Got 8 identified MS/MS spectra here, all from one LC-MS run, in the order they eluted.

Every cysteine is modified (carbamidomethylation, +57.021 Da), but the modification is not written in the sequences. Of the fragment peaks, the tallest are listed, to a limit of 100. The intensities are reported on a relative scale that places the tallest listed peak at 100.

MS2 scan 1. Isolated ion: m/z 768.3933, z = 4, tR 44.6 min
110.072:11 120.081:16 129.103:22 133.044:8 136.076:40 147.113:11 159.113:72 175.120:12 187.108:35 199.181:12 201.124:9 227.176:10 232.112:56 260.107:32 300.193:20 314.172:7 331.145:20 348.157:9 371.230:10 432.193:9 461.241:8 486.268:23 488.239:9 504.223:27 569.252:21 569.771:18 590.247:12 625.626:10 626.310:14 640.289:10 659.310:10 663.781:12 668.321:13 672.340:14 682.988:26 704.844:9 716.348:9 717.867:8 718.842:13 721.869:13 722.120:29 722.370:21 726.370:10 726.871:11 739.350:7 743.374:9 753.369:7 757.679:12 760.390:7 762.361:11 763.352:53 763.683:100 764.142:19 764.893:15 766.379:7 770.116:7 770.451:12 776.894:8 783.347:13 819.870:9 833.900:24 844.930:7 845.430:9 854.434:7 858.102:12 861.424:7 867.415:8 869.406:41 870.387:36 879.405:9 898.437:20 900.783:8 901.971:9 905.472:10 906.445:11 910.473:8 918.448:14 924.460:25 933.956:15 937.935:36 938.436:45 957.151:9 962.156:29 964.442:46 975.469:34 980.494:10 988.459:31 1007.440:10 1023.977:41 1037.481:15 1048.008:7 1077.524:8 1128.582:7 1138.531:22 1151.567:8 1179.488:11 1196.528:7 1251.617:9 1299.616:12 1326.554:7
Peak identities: 129.103 -> y1-H2O, 133.044 -> immonium C(cam), 136.076 -> immonium Y, 147.113 -> y1, 159.113 -> a2, 187.108 -> b2, 201.124 -> y2-NH3, 300.193 -> b3, 314.172 -> internal-IAE, 371.230 -> b4, 486.268 -> y5, 488.239 -> y10^2+, 569.771 -> y11^2+, 626.310 -> y12^2+, 721.869 -> y27^4+, 722.120 -> y27^4+ M+1, 722.370 -> y27^4+ M+2, 726.370 -> y14^2+, 726.871 -> y14^2+ M+1, 764.142 -> prec-NH3^4+, 776.894 -> y15^2+, 844.930 -> b16-H2O^2+, 845.430 -> b16-NH3^2+, 861.424 -> y8, 898.437 -> y17^2+, 900.783 -> y25^3+, 901.971 -> b17-NH3^2+, 910.473 -> b17^2+, 918.448 -> y9, 924.460 -> y26^3+, 933.956 -> y18^2+, 962.156 -> y27^3+, 975.469 -> y10, 1048.008 -> y20^2+, 1138.531 -> y11, 1251.617 -> y12
Proposed peptide: SVIAEKYGKDLAENTSILYGGSCKPGNAK (confident)
Intensity explained: 36%
Cleavages seen: 15 of 28
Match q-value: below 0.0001
Observed mass: 3069.544 Da

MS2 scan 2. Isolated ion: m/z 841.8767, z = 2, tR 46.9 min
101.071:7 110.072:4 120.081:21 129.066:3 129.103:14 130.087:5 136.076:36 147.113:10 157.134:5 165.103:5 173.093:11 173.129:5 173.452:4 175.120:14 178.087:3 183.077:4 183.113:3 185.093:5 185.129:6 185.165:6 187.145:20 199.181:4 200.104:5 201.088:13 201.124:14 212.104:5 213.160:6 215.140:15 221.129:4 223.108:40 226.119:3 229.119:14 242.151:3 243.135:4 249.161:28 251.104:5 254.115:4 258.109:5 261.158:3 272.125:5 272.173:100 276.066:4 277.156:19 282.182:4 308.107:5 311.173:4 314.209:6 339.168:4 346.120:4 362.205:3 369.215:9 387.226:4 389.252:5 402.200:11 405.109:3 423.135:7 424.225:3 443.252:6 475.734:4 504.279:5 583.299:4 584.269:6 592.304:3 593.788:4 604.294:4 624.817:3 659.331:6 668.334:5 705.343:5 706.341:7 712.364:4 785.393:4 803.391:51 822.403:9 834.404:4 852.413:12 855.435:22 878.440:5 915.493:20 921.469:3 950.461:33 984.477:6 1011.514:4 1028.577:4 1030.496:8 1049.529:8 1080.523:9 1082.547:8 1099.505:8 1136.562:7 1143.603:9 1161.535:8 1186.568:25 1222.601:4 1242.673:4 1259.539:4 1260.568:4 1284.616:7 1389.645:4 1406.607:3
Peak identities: 120.081 -> immonium F, 136.076 -> immonium Y, 175.120 -> y1, 249.161 -> a2, 272.173 -> y2, 277.156 -> b2, 405.109 -> internal-CDE, 423.135 -> internal-FCD, 424.225 -> b3, 584.269 -> internal-PNSGLD, 855.435 -> y8, 984.477 -> y9, 1099.505 -> y10, 1259.539 -> y11, 1406.607 -> y12
Proposed peptide: YLFCDEPNSGLDPR (confident)
Intensity explained: 30%
Cleavages seen: 7 of 13
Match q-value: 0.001
Observed mass: 1681.739 Da

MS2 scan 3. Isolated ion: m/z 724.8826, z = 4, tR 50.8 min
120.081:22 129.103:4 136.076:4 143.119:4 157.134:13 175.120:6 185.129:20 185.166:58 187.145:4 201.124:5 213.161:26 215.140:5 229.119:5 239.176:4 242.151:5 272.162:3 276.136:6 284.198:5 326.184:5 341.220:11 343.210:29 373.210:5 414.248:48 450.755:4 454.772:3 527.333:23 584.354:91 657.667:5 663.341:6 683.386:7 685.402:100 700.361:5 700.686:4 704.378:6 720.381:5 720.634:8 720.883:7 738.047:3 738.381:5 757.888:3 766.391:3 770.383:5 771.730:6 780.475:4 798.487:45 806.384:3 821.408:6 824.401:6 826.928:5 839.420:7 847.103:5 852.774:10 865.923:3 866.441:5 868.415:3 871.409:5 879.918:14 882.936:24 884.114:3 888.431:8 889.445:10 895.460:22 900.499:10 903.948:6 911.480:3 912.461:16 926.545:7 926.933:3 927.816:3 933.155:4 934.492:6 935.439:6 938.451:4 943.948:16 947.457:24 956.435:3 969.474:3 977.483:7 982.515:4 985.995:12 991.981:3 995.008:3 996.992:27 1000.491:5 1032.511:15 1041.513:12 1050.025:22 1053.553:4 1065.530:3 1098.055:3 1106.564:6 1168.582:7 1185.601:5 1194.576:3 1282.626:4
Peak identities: 120.081 -> immonium F, 157.134 -> internal-IA-CO, 175.120 -> y1, 185.129 -> internal-IA, 185.166 -> a2, 187.145 -> internal-LT-CO, 213.161 -> b2, 215.140 -> internal-LT, 242.151 -> internal-LQ, 272.162 -> internal-LTG, 276.136 -> internal-FQ, 326.184 -> y3-NH3, 341.220 -> b3, 343.210 -> y3, 414.248 -> y4, 454.772 -> y9-H2O^2+, 527.333 -> y5, 584.354 -> y6, 657.667 -> b18^3+, 683.386 -> b6, 685.402 -> y7, 720.381 -> prec-H2O^4+, 720.634 -> prec-NH3^4+, 720.883 -> prec-NH3^4+ M+1, 738.047 -> b20^3+, 738.381 -> b20^3+ M+1, 770.383 -> b14^2+, 771.730 -> b21^3+, 780.475 -> y8-H2O, 798.487 -> y8, 826.928 -> b15^2+, 852.774 -> y24^3+, 895.460 -> y25^3+, 903.948 -> b17-NH3^2+, 911.480 -> b8, 912.461 -> b17^2+, 926.545 -> y9, 933.155 -> y26^3+, 977.483 -> b18-NH3^2+, 982.515 -> b9, 985.995 -> b18^2+, 1041.513 -> b19-NH3^2+, 1050.025 -> b19^2+, 1053.553 -> b10, 1098.055 -> b20-NH3^2+, 1106.564 -> b20^2+, 1168.582 -> b11, 1185.601 -> b22^2+, 1282.626 -> b12
Proposed peptide: VLQGERPMAADNKELGNFQLTGIAPAR (confident)
Intensity explained: 71%
Cleavages seen: 20 of 26
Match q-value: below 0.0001
Observed mass: 2895.501 Da

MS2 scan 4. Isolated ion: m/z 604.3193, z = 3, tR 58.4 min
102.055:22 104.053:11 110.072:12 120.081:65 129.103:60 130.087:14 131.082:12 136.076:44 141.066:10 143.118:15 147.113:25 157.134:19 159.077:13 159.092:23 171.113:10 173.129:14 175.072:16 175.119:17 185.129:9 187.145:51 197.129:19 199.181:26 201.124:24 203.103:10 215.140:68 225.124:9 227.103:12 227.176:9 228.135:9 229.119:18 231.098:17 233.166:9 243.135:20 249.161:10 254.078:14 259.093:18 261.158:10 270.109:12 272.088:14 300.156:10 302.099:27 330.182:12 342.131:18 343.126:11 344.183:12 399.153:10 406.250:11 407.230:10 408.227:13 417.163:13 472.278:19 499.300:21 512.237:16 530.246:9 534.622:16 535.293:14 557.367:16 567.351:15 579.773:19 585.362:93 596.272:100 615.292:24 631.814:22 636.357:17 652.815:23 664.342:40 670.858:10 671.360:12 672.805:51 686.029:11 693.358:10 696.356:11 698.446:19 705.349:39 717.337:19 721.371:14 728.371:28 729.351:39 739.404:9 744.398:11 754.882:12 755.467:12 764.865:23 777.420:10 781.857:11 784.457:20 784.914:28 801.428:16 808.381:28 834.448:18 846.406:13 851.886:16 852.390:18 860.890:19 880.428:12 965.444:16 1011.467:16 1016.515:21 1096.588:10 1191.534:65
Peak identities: 102.055 -> a1, 110.072 -> immonium H, 120.081 -> immonium F, 129.103 -> y1-H2O, 130.087 -> y1-NH3, 131.082 -> y3^2+, 147.113 -> y1, 215.140 -> a2, 225.124 -> b2-H2O, 228.135 -> internal-GLG, 243.135 -> b2, 261.158 -> y3, 300.156 -> internal-LDA, 408.227 -> y4, 664.342 -> y7, 670.858 -> y14^2+, 671.360 -> y14^2+ M+1, 693.358 -> b14-H2O^2+, 728.371 -> y15^2+, 777.420 -> y8, 784.914 -> y16^2+, 834.448 -> y9, 846.406 -> b8-H2O, 1016.515 -> b10-H2O
Proposed peptide: ELLDAAHNLGLGAQFGGK (confident)
Intensity explained: 26%
Cleavages seen: 9 of 17
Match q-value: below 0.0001
Observed mass: 1809.936 Da
Likely co-fragmented peptide: KLTEIIGTEELPEDEWEKMK [z=4] - 406.250 -> y3, 472.278 -> b4, 535.293 -> y4, 585.362 -> b5, 698.446 -> b6, 721.371 -> y5, 755.467 -> b7, 965.444 -> y7, 1191.534 -> y9

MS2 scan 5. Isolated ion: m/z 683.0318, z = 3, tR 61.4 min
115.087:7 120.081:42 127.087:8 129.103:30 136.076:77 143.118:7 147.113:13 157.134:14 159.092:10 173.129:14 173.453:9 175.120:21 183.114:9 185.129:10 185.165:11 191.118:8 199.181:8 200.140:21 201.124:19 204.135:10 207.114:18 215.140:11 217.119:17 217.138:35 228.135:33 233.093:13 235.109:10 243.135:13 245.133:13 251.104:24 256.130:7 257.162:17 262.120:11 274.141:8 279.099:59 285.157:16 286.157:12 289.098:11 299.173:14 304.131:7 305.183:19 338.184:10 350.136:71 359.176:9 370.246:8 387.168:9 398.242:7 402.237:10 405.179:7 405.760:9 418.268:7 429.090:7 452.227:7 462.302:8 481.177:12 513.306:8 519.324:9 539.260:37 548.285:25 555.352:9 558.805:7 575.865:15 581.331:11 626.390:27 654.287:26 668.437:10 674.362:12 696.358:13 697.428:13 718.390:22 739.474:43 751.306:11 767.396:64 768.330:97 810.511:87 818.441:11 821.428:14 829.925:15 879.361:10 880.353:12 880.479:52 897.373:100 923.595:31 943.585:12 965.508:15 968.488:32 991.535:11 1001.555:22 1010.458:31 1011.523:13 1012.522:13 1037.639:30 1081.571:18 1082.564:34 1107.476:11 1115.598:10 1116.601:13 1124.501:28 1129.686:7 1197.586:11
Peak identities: 115.087 -> a2, 136.076 -> immonium Y, 175.120 -> y1, 299.173 -> internal-ALN, 305.183 -> b6-NH3^2+, 338.184 -> y2, 405.760 -> b8^2+, 452.227 -> y3, 462.302 -> b9^2+, 513.306 -> b5, 519.324 -> b10^2+, 539.260 -> y4, 575.865 -> b11^2+, 626.390 -> b6, 654.287 -> y5, 739.474 -> b7, 751.306 -> y6-NH3, 768.330 -> y6, 810.511 -> b8, 879.361 -> y7-H2O, 880.353 -> y7-NH3, 897.373 -> y7, 923.595 -> b9, 1010.458 -> y8, 1037.639 -> b10, 1107.476 -> y9-NH3, 1124.501 -> y9
Proposed peptide: AALKELIALNLENDSNYR (confident)
Intensity explained: 39%
Cleavages seen: 13 of 17
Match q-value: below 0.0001
Observed mass: 2046.074 Da

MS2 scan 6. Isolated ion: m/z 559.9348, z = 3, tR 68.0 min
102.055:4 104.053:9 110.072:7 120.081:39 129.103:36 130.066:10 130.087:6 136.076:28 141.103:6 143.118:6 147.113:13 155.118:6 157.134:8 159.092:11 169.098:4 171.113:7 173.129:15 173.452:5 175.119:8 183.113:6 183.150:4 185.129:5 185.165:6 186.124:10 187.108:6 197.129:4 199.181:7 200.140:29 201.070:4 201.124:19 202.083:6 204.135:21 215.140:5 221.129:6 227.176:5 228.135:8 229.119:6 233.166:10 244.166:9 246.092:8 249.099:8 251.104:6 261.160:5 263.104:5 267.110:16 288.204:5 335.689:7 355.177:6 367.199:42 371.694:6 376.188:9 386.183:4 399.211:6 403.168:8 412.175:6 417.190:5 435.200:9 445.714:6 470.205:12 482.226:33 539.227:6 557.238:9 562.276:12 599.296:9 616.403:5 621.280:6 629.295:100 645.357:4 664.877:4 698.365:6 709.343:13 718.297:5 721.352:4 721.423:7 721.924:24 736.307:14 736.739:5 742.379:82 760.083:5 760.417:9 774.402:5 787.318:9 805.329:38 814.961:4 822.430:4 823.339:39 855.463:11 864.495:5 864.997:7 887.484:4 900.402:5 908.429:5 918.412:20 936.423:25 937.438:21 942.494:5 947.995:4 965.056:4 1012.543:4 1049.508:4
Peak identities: 102.055 -> a1, 110.072 -> immonium H, 120.081 -> immonium F, 129.103 -> y1-H2O, 130.087 -> y1-NH3, 136.076 -> immonium Y, 141.103 -> internal-PA-CO, 147.113 -> y1, 159.092 -> immonium W, 169.098 -> internal-PA, 173.129 -> internal-SL-CO, 183.113 -> internal-SL-H2O, 186.124 -> y2-H2O, 187.108 -> y2-NH3, 199.181 -> internal-LL-CO, 201.124 -> internal-SL, 204.135 -> y2, 227.176 -> internal-LL, 233.166 -> internal-LF-CO, 249.099 -> b2-H2O, 261.160 -> internal-LF, 263.104 -> internal-FD, 267.110 -> b2, 355.177 -> internal-PAW, 367.199 -> y3, 371.694 -> y6^2+, 376.188 -> internal-LFD, 403.168 -> b7-H2O^2+, 412.175 -> b7^2+, 417.190 -> b4-H2O, 435.200 -> b4, 470.205 -> internal-PAWD, 482.226 -> y4, 557.238 -> internal-PAWDS, 621.280 -> b5, 629.295 -> y5, 718.297 -> b6-H2O, 736.307 -> b6, 742.379 -> y6, 805.329 -> b7-H2O, 823.339 -> b7, 855.463 -> y7, 908.429 -> a8, 918.412 -> b8-H2O, 936.423 -> b8, 942.494 -> y8, 1049.508 -> b9
Proposed peptide: EHPAWDSLLFDYGK (confident)
Intensity explained: 68%
Cleavages seen: 11 of 13
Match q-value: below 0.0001
Observed mass: 1676.783 Da

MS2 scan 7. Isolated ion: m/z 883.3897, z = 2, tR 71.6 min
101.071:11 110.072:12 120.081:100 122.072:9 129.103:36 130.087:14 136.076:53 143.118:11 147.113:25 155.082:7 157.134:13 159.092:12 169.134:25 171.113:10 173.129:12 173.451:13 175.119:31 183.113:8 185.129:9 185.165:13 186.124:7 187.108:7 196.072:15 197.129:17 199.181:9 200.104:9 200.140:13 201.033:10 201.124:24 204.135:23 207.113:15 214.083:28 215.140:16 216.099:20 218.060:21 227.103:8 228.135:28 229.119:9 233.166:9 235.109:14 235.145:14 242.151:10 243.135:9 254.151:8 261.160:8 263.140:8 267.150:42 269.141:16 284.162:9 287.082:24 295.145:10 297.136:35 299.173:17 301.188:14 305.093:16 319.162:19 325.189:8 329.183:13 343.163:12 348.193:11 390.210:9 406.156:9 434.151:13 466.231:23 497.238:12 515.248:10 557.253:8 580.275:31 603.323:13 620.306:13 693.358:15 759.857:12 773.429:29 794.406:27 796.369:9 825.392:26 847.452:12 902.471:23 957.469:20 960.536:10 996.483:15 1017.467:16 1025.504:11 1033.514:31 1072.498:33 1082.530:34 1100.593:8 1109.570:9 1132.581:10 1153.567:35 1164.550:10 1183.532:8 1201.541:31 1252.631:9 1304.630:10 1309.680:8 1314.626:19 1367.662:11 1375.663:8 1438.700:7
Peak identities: 120.081 -> immonium F, 129.103 -> y1-H2O, 130.087 -> y1-NH3, 136.076 -> immonium Y, 147.113 -> y1, 186.124 -> y2-H2O, 187.108 -> y2-NH3, 204.135 -> y2, 218.060 -> b2, 287.082 -> b3-H2O, 305.093 -> b3, 319.162 -> y3, 329.183 -> internal-TLN, 348.193 -> internal-SFL, 434.151 -> b4-H2O, 466.231 -> y4, 580.275 -> y5, 693.358 -> y6, 794.406 -> y7, 957.469 -> y8, 1072.498 -> y9, 1183.532 -> y10-H2O, 1201.541 -> y10, 1314.626 -> y11
Proposed peptide: GCSFLEDYTLNFDGK (confident)
Intensity explained: 35%
Cleavages seen: 13 of 14
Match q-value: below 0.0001
Observed mass: 1764.765 Da

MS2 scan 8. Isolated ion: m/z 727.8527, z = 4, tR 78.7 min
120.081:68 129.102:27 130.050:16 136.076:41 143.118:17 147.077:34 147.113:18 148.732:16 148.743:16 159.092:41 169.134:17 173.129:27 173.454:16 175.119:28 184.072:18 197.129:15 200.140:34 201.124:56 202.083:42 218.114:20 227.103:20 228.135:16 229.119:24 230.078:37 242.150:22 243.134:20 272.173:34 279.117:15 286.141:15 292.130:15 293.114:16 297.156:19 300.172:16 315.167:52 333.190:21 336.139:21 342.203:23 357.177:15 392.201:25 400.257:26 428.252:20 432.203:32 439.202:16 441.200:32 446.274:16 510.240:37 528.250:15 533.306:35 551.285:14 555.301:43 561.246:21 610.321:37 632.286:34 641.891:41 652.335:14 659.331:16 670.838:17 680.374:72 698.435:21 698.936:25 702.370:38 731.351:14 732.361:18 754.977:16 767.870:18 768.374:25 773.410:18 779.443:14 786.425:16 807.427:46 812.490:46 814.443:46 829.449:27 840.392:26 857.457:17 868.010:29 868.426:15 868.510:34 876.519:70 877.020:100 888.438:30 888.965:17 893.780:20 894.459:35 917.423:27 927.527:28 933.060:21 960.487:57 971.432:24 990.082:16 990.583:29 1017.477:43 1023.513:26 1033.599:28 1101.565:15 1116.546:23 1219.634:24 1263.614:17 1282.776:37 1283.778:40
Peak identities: 120.081 -> immonium F, 136.076 -> immonium Y, 159.092 -> immonium W, 175.119 -> y1, 202.083 -> a2, 230.078 -> b2, 555.301 -> y5, 702.370 -> y6, 767.870 -> y14^2+, 768.374 -> y14^2+ M+1, 773.410 -> y7, 888.438 -> y8, 893.780 -> y24^3+, 1017.477 -> y9, 1116.546 -> y10, 1263.614 -> y11
Proposed peptide: NDPELGKYWASLGDVFVEDAFGSVHR (fairly confident)
Intensity explained: 19%
Cleavages seen: 10 of 25
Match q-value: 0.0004
Observed mass: 2907.382 Da

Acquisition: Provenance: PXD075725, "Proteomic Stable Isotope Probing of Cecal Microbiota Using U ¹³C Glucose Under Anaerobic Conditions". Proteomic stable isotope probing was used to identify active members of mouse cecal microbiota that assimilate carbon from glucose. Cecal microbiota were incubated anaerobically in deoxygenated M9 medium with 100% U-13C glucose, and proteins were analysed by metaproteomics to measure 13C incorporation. Sample conditions: organism: mouse cecal microbiota; treatment: 100% U-13C glucose labelling; medium: deoxygenated M9 medium with 0.3 g/L sodium thioglycolate; setting: anaerobic incubation. Enzymatic digestion was performed using trypsin. Precursors were fragmented using HCD; instrument: Orbitrap Fusion Lumos.